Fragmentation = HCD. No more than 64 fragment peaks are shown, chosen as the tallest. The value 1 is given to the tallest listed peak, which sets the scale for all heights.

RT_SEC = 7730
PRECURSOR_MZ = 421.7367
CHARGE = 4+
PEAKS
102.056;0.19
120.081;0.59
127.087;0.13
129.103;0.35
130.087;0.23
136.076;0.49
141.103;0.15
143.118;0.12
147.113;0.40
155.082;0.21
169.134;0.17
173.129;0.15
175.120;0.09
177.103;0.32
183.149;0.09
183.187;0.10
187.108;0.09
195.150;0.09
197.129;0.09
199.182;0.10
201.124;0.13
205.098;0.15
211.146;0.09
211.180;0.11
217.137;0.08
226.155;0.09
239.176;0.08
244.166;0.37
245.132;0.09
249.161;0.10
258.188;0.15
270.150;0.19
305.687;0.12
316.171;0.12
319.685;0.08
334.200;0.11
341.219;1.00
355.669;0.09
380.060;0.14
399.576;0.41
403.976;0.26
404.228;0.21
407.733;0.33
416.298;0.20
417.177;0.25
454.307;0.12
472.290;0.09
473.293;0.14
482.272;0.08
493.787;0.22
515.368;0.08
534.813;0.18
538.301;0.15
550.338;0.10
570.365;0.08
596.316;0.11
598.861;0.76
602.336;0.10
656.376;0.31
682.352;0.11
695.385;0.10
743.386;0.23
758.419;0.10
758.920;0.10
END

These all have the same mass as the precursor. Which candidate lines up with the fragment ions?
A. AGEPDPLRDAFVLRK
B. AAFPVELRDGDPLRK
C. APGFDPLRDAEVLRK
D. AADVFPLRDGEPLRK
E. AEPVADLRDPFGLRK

Candidate C. Series b and y, matched ions: 5 for A, 3 for B, 11 for C, 3 for D and 3 for E.

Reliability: 99%
Ion assignments:
147.113	y1
416.298	y3
515.368	y4
258.188	y4^2+
493.787	y8^2+
550.338	y9^2+
598.861	y10^2+
399.576	y10^3+
656.376	y11^2+
758.419	y13^2+
538.301	y14^3+
403.976	y14^4+
129.103	y1-H2O
130.087	y1-NH3
682.352	b13-H2O^2+
141.103	a2
417.177	int. PGFD
482.272	int. DPLR
102.056	Imm-E
120.081	Imm-F
404.228	y14^4+ iso1
758.920	y13^2+ iso1